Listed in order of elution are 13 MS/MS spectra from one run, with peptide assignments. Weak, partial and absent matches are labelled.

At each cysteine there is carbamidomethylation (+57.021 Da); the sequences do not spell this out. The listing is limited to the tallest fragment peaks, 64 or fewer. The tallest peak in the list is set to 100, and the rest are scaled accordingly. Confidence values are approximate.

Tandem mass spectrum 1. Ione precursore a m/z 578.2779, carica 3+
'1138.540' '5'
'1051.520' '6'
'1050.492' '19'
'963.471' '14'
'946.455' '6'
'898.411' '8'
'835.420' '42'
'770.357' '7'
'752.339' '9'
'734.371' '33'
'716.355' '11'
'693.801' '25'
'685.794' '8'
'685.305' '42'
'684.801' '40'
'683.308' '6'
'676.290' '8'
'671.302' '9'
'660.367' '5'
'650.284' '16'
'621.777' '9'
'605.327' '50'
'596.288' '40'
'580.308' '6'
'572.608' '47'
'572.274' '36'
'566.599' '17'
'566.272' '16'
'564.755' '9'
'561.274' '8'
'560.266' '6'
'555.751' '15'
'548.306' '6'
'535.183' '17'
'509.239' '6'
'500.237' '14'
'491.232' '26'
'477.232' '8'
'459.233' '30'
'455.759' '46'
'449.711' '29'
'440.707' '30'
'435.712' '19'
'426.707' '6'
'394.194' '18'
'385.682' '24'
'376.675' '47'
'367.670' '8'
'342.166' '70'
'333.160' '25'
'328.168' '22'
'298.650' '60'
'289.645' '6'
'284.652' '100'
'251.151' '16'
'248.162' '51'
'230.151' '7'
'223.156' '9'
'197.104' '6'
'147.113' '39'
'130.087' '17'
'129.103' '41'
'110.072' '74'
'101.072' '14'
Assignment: GRASSHSSQTQ(deam)GGGSVTK, probability 99%
Molecular formula: C67H113N25O29; Source protein: Prelamin-A/C (LMNA, P02545); Observed mass: 1731.812 Da; Order taken from the database: G1-S5
Matched peaks: 147.11 y1, 248.16 y2, 548.31 y6, 605.33 y7, 734.37 y8, 835.42 y9, 963.47 y10, 459.23 b5, 596.29 b6, 298.65 b6^2+, 342.17 b7^2+, 770.36 b8, 385.68 b8^2+, 898.41 b9, 449.71 b9^2+, 500.24 b10^2+, 564.76 b11^2+, 621.78 b13^2+, 650.28 b14^2+, 693.80 b15^2+, 129.10 y1-H2O, 130.09 y1-NH3, 230.15 y2-H2O, 716.36 y8-H2O, 946.46 y10-NH3, 560.27 y12-H2O^2+, 197.10 b2-NH3, 289.65 b6-H2O^2+, 333.16 b7-H2O^2+, 752.34 b8-H2O, 376.68 b8-H2O^2+, 440.71 b9-H2O^2+, 491.23 b10-H2O^2+, 555.75 b11-H2O^2+, 684.80 b15-H2O^2+, 572.27 precursor-H2O^3+, 572.61 precursor-NH3^3+, 101.07 immonium Q, 110.07 immonium H, 685.31 b15-H2O^2+ isotope

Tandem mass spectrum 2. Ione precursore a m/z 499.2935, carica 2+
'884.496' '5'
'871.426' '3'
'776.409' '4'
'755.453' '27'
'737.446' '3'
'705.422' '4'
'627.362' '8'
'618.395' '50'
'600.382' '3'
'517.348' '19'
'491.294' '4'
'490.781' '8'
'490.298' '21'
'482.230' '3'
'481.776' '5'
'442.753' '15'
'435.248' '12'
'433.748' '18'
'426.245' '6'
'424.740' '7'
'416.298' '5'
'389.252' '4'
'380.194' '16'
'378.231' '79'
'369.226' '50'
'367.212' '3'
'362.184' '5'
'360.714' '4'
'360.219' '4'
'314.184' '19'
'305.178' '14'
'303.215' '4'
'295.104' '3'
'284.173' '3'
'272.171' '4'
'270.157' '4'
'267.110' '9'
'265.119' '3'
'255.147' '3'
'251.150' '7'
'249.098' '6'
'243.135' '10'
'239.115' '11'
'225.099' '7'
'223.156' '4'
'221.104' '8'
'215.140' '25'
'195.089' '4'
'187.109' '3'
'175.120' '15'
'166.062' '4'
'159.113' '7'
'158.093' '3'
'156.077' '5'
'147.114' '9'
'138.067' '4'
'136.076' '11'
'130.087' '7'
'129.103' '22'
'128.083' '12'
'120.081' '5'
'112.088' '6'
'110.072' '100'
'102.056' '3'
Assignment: LEHTTLRK, probability 99%
Molecular formula: C43H76N14O13; Source protein: DNA-directed RNA polymerase II subunit RPB1 (POLR2A, P24928); Observed mass: 996.572 Da; Order taken from the database: none
Matched peaks: 147.11 y1, 303.22 y2, 416.30 y3, 517.35 y4, 618.40 y5, 755.45 y6, 378.23 y6^2+, 884.50 y7, 442.75 y7^2+, 243.14 b2, 380.19 b3, 426.25 b7^2+, 129.10 y1-H2O, 130.09 y1-NH3, 600.38 y5-H2O, 737.45 y6-H2O, 369.23 y6-H2O^2+, 433.75 y7-H2O^2+, 362.18 b3-H2O, 215.14 a2, 490.78 precursor-NH3^2+, 221.10 int HT-H2O, 239.12 int HT, 249.10 int EH-H2O, 267.11 int EH, 102.06 immonium E, 110.07 immonium H, 112.09 immonium R-NH3

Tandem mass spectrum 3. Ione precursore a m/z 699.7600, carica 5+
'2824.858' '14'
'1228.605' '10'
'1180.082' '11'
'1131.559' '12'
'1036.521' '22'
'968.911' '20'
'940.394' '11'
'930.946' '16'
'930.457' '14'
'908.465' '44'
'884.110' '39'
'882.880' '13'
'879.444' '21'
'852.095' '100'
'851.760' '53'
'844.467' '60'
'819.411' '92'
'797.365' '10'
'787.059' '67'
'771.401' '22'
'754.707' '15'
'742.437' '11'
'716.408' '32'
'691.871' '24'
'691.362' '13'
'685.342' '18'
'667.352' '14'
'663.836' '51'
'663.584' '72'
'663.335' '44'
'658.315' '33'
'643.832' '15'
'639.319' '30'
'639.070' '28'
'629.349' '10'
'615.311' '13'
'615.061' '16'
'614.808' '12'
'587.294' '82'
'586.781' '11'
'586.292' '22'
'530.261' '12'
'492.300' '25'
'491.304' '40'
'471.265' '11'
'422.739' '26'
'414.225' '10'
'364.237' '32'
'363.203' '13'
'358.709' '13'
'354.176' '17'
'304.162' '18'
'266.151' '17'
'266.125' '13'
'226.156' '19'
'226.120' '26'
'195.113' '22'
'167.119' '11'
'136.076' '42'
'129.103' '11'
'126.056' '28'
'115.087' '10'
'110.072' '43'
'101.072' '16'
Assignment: KPPPAPQQPPPPPAPHPQQHPQQHPQNQAHGK isolated at M+1, probability 90%
Molecular formula: C156H233N51O42; Source protein: Cytoskeleton-associated protein 4 (CKAP4, Q07065); Observed mass: 3493.764 Da (M+1 peak); Order taken from the database: K1-P2, P3-A5, P6-Q7, P13-H16, P17-H20, P21-H24, P25-K32
Matched peaks: 879.44 y8, 685.34 y12^2+, 930.46 y16^2+, 1131.56 y20^2+, 754.71 y20^3+, 1180.08 y21^2+, 787.06 y21^3+, 1228.61 y22^2+, 819.41 y22^3+, 851.76 y23^3+, 884.11 y24^3+, 226.16 b2, 491.30 b5, 716.41 b7, 358.71 b7^2+, 844.47 b8, 422.74 b8^2+, 471.27 b9^2+, 129.10 y1-H2O, 414.23 b8-NH3^2+, 266.13 int AHG, 266.15 int PPA, 354.18 int PQQ, 363.20 int PPPA, 101.07 immonium Q, 110.07 immonium H, 852.10 y23^3+ isotope

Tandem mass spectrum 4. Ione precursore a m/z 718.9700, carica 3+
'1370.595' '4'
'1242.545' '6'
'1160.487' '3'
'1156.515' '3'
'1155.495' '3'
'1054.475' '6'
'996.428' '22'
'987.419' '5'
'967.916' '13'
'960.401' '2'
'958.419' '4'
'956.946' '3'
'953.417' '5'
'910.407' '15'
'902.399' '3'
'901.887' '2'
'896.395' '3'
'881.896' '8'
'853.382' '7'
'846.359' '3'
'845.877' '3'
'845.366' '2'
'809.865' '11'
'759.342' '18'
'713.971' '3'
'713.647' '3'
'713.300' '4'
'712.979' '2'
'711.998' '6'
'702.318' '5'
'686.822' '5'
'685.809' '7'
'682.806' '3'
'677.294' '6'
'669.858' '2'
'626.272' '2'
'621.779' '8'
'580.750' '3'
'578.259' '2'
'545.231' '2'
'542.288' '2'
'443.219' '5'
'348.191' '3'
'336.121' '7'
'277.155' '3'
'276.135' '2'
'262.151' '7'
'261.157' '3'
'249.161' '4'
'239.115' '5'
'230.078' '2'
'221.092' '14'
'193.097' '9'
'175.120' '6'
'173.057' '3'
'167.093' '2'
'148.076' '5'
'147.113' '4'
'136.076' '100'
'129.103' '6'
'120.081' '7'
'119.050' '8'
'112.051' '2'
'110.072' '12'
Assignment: YGDGGSTFQSTTGHCVHMRG, probability 90%
Molecular formula: C88H131N29O31S2; Source protein: Heterogeneous nuclear ribonucleoprotein H (HNRNPH1, P31943); Observed mass: 2153.888 Da; Order taken from the database: T7-F8, C15-G20
Matched peaks: 759.34 y6, 896.40 y7, 953.42 y8, 1054.48 y9, 1155.50 y10, 578.26 y10^2+, 1242.55 y11, 621.78 y11^2+, 1370.60 y12, 685.81 y12^2+, 809.87 y14^2+, 853.38 y15^2+, 881.90 y16^2+, 910.41 y17^2+, 967.92 y18^2+, 996.43 y19^2+, 221.09 b2, 336.12 b3, 677.29 y12-NH3^2+, 901.89 y17-NH3^2+, 987.42 y19-H2O^2+, 193.10 a2, 712.98 precursor-H2O^3+, 713.30 precursor-NH3^3+, 173.06 int GD, 230.08 int GDG, 276.14 int FQ, 110.07 immonium H, 120.08 immonium F, 136.08 immonium Y

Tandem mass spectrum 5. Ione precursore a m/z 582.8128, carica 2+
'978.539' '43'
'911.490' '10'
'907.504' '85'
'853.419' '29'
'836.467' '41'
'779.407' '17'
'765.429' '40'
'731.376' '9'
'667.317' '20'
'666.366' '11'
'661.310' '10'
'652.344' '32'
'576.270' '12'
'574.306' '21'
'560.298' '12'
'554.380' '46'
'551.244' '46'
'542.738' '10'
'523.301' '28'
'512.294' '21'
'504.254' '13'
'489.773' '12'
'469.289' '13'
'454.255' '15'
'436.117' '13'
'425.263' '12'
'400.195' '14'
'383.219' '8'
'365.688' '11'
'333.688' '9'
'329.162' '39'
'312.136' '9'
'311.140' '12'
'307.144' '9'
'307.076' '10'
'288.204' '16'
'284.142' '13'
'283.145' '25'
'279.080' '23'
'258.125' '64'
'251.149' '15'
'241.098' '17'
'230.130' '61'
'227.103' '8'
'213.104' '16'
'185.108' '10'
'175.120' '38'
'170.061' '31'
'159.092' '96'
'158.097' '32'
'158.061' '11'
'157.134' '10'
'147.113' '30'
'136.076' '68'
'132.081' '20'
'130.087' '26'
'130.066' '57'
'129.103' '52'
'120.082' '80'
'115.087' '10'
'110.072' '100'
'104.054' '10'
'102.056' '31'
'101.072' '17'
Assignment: WAAALEGYRK, probability 99%
Molecular formula: C54H81N15O14; Source protein: GA-binding protein alpha chain (GABPA, Q06546); Observed mass: 1163.611 Da; Order taken from the database: G7-R9
Matched peaks: 147.11 y1, 523.30 y4, 652.34 y5, 765.43 y6, 383.22 y6^2+, 836.47 y7, 907.50 y8, 454.26 y8^2+, 978.54 y9, 489.77 y9^2+, 258.13 b2, 329.16 b3, 400.20 b4, 129.10 y1-H2O, 130.09 y1-NH3, 230.13 a2, 574.31 precursor-NH3^2+, 102.06 immonium E, 136.08 immonium Y, 159.09 immonium W

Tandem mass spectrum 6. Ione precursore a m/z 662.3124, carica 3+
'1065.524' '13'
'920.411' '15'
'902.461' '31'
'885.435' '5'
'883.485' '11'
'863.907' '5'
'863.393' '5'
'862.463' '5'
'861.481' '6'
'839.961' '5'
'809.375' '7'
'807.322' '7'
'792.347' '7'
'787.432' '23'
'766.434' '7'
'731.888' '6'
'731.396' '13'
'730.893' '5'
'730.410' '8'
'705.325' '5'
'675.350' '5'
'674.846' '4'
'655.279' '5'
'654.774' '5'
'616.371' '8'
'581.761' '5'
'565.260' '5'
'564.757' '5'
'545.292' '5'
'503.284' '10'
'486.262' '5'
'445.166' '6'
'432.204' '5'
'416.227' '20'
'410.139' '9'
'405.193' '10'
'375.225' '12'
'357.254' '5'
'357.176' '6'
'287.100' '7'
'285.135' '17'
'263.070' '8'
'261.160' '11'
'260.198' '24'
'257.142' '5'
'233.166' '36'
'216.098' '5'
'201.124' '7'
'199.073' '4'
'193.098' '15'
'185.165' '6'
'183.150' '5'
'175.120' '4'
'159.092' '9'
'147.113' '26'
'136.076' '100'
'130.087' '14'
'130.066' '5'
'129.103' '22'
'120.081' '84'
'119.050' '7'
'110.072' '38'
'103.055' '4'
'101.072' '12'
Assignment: LFFHCSQYN(deam)GNLQDLK, probability 98%
Molecular formula: C89H129N23O27S; Source protein: Cold shock domain-containing protein E1 (CSDE1, O75534); Observed mass: 1983.915 Da; Order taken from the database: L1-F2, F3-H4
Matched peaks: 147.11 y1, 260.20 y2, 375.23 y3, 503.28 y4, 616.37 y5, 730.41 y6, 787.43 y7, 902.46 y8, 1065.52 y9, 261.16 b2, 545.29 b4, 705.33 b5, 792.35 b6, 920.41 b7, 129.10 y1-H2O, 130.09 y1-NH3, 486.26 y4-NH3, 885.44 y8-NH3, 233.17 a2, 216.10 int SQ, 257.14 int FH-CO, 285.14 int FH, 287.10 int N(deam)GN, 357.18 int LQD, 432.20 int FFH, 445.17 int FHC, 101.07 immonium Q, 110.07 immonium H, 120.08 immonium F, 136.08 immonium Y

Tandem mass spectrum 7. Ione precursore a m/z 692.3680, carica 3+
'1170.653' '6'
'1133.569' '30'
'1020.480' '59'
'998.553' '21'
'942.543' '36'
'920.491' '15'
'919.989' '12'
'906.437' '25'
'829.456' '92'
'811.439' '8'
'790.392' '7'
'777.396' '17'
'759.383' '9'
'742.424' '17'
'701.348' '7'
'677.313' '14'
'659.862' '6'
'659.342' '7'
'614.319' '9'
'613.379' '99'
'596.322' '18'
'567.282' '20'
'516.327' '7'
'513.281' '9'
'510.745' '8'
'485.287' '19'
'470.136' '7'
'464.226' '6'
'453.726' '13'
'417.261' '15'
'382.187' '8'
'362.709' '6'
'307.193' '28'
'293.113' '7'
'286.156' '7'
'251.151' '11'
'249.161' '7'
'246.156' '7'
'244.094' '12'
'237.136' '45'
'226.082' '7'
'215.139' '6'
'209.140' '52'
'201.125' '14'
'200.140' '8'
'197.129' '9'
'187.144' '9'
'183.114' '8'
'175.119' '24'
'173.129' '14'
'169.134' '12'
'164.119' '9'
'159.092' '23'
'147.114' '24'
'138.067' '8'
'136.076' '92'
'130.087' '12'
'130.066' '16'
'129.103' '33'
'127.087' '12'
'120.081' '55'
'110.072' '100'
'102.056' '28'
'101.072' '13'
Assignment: HVYLTYENLLSEPVGGRK, probability 99%
Molecular formula: C94H147N25O28; Source protein: Mediator of RNA polymerase II transcription subunit 14 (MED14, O60244); Observed mass: 2074.082 Da; Order taken from the database: H1-V2, Y3-L4, T5-Y6, G15-R17
Matched peaks: 147.11 y1, 417.26 y4, 516.33 y5, 613.38 y6, 307.19 y6^2+, 742.42 y7, 829.46 y8, 942.54 y9, 919.99 y16^2+, 237.14 b2, 513.28 b4, 777.40 b6, 906.44 b7, 453.73 b7^2+, 1020.48 b8, 510.75 b8^2+, 1133.57 b9, 567.28 b9^2+, 129.10 y1-H2O, 130.09 y1-NH3, 362.71 y7-H2O^2+, 811.44 y8-H2O, 382.19 b3-H2O, 596.32 b5-H2O, 759.38 b6-H2O, 209.14 a2, 485.29 a4, 169.13 int PV-CO, 173.13 int LS-CO, 183.11 int LS-H2O, 187.14 int LT-CO, 197.13 int PV, 201.13 int LS, 215.14 int LT, 226.08 int EN-H2O, 244.09 int EN, 293.11 int YE, 102.06 immonium E, 110.07 immonium H, 136.08 immonium Y, 920.49 y16^2+ isotope

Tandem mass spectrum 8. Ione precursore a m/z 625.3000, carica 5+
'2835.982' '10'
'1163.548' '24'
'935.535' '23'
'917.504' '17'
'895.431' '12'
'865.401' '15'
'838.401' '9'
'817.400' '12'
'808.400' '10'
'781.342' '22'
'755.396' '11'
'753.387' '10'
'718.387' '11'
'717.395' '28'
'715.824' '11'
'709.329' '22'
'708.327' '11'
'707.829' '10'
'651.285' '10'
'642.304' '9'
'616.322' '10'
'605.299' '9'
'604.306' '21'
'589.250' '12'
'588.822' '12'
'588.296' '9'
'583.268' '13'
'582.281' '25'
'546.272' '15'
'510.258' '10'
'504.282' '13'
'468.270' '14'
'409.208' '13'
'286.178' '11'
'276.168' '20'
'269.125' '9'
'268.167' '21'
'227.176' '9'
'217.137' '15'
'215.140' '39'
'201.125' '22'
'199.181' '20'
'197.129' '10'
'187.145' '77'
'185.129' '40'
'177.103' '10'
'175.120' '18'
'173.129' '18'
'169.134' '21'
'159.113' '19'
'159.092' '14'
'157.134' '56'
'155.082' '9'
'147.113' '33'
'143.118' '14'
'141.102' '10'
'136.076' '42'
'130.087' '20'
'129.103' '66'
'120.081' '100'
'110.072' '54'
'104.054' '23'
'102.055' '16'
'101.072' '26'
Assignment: LATLMSTEEGRPHFELM(ox)PGNSVYHFDK, probability 75% or LATLM(ox)STEEGRPHFELMPGNSVYHFDK, probability 10%
Same sequence; the site is what is uncertain.
Source protein: Histone-lysine N-methyltransferase SETD7 (SETD7, Q8WTS6); Observed mass: 3121.464 Da
Matched peaks for the first candidate: 147.11 y1, 409.21 y3, 546.27 y4, 709.33 y5, 808.40 y6, 895.43 y7, 1163.55 y10, 582.28 y10^2+, 185.13 b2, 286.18 b3, 718.39 b7, 129.10 y1-H2O, 130.09 y1-NH3, 268.17 b3-H2O, 157.13 a2, 155.08 int PG, 187.15 int TL-CO, 197.13 int TL-H2O, 215.14 int TL, 269.13 int PGN, 102.06 immonium E, 104.05 immonium M, 110.07 immonium H, 120.08 immonium F, 136.08 immonium Y

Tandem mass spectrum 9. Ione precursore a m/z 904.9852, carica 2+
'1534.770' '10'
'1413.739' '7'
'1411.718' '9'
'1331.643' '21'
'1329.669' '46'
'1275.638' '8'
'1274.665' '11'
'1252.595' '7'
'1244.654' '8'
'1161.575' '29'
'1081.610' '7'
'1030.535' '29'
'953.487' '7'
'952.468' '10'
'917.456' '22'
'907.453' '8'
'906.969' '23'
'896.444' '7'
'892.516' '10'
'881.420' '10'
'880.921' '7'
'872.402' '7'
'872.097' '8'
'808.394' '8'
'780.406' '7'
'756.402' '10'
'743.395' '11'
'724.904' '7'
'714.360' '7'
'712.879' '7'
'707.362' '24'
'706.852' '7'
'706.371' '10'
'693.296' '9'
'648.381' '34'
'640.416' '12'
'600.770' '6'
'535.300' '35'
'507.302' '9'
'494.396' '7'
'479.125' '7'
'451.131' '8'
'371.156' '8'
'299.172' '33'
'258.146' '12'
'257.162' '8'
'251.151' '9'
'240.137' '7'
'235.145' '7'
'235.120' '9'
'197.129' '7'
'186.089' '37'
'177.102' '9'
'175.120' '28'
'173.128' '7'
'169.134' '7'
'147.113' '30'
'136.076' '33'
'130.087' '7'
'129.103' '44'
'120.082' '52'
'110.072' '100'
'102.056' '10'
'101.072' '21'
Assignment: ANIVHLMLSSPEQ(deam)IQK, probability 80% or ANIVHLMLSSPEQIQ(deam)K, probability 15%
Same sequence; the site is what is uncertain.
Source protein: Exportin-2 (CSE1L, P55060); Observed mass: 1807.956 Da
Matched peaks for the first candidate: 147.11 y1, 743.40 y6, 917.46 y8, 1030.54 y9, 1161.58 y10, 1274.67 y11, 1411.72 y12, 706.37 y12^2+, 186.09 b2, 299.17 b3, 535.30 b5, 648.38 b6, 892.52 b8, 1534.77 b14, 129.10 y1-H2O, 130.09 y1-NH3, 257.16 y2-H2O, 258.15 y2-NH3, 1275.64 b12-NH3, 507.30 a5, 251.15 int HL, 101.07 immonium Q, 102.06 immonium E, 110.07 immonium H

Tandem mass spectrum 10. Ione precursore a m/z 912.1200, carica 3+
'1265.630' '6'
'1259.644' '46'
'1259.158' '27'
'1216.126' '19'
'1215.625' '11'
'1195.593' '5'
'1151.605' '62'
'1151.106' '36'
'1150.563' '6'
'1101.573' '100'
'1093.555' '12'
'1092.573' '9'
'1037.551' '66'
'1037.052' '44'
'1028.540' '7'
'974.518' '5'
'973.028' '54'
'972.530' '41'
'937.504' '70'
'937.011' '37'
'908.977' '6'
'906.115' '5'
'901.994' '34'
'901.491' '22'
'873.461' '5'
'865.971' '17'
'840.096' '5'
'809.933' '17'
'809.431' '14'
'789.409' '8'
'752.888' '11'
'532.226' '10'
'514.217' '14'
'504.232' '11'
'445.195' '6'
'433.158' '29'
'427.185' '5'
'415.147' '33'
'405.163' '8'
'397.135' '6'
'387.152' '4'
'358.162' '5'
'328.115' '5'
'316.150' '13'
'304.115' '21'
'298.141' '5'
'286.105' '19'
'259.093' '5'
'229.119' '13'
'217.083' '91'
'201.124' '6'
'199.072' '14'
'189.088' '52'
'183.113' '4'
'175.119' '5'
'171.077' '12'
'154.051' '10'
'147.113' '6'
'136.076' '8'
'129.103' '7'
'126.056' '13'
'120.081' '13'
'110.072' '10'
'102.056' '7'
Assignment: SESEVEEAAAIIAQRPDNPREFFK isolated at M+1, probability 90%
Molecular formula: C119H185N33O41; Source protein: Drebrin (DBN1, Q16643); Observed mass: 2733.338 Da (M+1 peak); Order taken from the database: S1-E2, A13-F23
Matched peaks: 147.11 y1, 752.89 y12^2+, 809.43 y13^2+, 865.97 y14^2+, 901.49 y15^2+, 937.01 y16^2+, 972.53 y17^2+, 1037.05 y18^2+, 1101.57 y19^2+, 1151.11 y20^2+, 1215.63 y21^2+, 217.08 b2, 304.12 b3, 433.16 b4, 532.23 b5, 129.10 y1-H2O, 1028.54 y18-NH3^2+, 1092.57 y19-H2O^2+, 199.07 b2-H2O, 286.11 b3-H2O, 415.15 b4-H2O, 514.22 b5-H2O, 189.09 a2, 405.16 a4, 504.23 a5, 906.12 precursor-NH3^3+, 201.12 int EV-CO, 229.12 int EV, 259.09 int EE, 298.14 int SEV-H2O, 316.15 int SEV, 358.16 int EVE, 445.20 int ESEV, 102.06 immonium E, 120.08 immonium F, 809.93 y13^2+ isotope, 901.99 y15^2+ isotope, 973.03 y17^2+ isotope, 1037.55 y18^2+ isotope, 1151.61 y20^2+ isotope, 1216.13 y21^2+ isotope

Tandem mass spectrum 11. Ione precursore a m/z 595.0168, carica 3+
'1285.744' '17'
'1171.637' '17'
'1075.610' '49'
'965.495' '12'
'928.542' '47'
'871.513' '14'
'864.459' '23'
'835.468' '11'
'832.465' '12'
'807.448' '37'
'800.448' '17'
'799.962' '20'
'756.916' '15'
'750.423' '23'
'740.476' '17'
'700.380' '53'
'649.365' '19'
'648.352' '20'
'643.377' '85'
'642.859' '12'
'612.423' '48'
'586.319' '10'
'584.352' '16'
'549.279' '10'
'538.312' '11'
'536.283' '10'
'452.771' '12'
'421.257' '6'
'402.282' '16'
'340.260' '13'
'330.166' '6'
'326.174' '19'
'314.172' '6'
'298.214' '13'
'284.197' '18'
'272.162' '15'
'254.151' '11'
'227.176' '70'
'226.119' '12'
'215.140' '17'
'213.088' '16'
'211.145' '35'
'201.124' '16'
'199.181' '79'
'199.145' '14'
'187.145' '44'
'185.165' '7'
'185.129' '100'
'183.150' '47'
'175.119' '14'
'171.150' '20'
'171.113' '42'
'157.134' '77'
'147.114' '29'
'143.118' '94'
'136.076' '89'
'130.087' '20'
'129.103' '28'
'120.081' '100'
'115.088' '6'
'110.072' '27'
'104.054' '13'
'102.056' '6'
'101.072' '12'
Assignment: LAVVDPLFGMQPIRVK, probability 99%
Molecular formula: C83H139N21O20S; Source protein: Asparagine synthetase [glutamine-hydrolyzing] (ASNS, P08243); Observed mass: 1782.029 Da; Order taken from the database: V4-D5, P6-L7, P12-I13, R14-V15
Matched peaks: 147.11 y1, 402.28 y3, 612.42 y5, 740.48 y6, 871.51 y7, 928.54 y8, 1075.61 y9, 538.31 y9^2+, 1285.74 y11, 643.38 y11^2+, 750.42 y13^2+, 799.96 y14^2+, 835.47 y15^2+, 185.13 b2, 284.20 b3, 1171.64 b11, 129.10 y1-H2O, 130.09 y1-NH3, 157.13 a2, 143.12 int AV-CO, 171.11 int AV, 171.15 int VV-CO, 183.15 int PL-CO, 199.15 int VV, 211.15 int PL, 213.09 int DP, 226.12 int QP, 314.17 int VVD, 326.17 int DPL, 101.07 immonium Q, 104.05 immonium M, 120.08 immonium F

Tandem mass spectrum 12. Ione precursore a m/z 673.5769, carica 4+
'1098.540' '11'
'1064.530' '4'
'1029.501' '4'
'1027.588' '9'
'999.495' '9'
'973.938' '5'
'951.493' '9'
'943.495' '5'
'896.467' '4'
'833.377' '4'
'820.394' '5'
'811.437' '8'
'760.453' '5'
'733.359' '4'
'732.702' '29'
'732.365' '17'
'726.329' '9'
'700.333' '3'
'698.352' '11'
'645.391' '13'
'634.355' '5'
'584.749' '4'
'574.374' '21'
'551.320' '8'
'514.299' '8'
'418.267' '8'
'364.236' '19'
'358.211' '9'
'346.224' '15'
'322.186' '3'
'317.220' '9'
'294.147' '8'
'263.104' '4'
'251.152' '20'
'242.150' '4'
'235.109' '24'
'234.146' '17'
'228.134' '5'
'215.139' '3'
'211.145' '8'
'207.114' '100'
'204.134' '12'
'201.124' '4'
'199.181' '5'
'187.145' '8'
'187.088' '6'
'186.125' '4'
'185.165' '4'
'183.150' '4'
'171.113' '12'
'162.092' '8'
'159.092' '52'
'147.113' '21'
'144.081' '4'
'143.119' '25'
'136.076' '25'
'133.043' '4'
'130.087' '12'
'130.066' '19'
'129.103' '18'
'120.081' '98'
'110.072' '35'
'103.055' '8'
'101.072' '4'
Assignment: SFFDPTSQHRDWCPWVNITLGK, probability 90%
Molecular formula: C123H175N33O34S; Source protein: Zinc finger C3HC-type protein 1 (ZC3HC1, Q86WB0); Observed mass: 2690.278 Da; Order taken from the database: S1-F2, F3-D4, P5-C13, P14-V16, N17-I18
Matched peaks: 147.11 y1, 204.13 y2, 317.22 y3, 418.27 y4, 645.39 y6, 1027.59 y9, 514.30 y9^2+, 732.37 y18^3+, 235.11 b2, 129.10 y1-H2O, 130.09 y1-NH3, 186.13 y2-H2O, 201.12 y4-NH3^2+, 207.11 a2, 143.12 int LG-CO, 171.11 int LG, 187.15 int IT-CO, 215.14 int IT, 228.13 int NI, 263.10 int FD, 101.07 immonium Q, 110.07 immonium H, 120.08 immonium F, 133.04 immonium C(cam), 159.09 immonium W, 732.70 y18^3+ isotope
Probable co-eluting peptide: HLLPLWNDGCIM(ox)GFISK (3+, m/z 673.01): 234.15 y2, 251.15 b2, 364.24 b3, 551.32 y5, 574.37 b5, 698.35 y6, 760.45 b6, 811.44 y7

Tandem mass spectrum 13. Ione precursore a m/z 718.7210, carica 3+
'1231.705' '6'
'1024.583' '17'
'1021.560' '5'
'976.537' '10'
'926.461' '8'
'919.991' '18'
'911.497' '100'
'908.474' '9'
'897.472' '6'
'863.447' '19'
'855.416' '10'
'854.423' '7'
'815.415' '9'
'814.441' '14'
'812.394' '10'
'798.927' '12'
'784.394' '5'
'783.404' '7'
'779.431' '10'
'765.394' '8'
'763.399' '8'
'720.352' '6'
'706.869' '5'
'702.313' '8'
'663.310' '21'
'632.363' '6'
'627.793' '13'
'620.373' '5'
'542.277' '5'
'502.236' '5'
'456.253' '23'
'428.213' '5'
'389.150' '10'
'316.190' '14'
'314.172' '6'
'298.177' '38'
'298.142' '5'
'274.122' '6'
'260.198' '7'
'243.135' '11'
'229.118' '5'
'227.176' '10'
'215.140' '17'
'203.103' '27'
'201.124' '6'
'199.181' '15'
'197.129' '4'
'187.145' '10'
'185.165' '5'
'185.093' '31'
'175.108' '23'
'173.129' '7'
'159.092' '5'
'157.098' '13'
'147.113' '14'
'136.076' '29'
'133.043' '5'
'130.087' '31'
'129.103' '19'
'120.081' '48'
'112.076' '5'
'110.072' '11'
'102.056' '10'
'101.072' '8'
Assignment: TTLLEALDCILPPTRPTDK, probability 99%
Molecular formula: C94H160N24O31S; Observed mass: 2153.141 Da; Order taken from the database: A6-L7, D8-I10, P13-D18
Matched peaks: 147.11 y1, 814.44 y7, 911.50 y8, 456.25 y8^2+, 1024.58 y9, 706.87 y12^2+, 798.93 y14^2+, 863.45 y15^2+, 919.99 y16^2+, 976.54 y17^2+, 203.10 b2, 316.19 b3, 129.10 y1-H2O, 130.09 y1-NH3, 185.09 b2-H2O, 298.18 b3-H2O, 175.11 a2, 187.15 int TL-CO, 197.13 int TL-H2O, 199.18 int LL-CO, 201.12 int LD-CO, 215.14 int TL, 227.18 int LL, 229.12 int LD, 243.14 int LE, 274.12 int CI, 314.17 int LEA, 389.15 int LDC, 502.24 int LDCI, 102.06 immonium E, 133.04 immonium C(cam)

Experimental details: The sample is from Homo sapiens. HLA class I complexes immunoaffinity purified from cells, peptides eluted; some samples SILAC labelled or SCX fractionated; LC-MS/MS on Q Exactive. Fragmentation = HCD.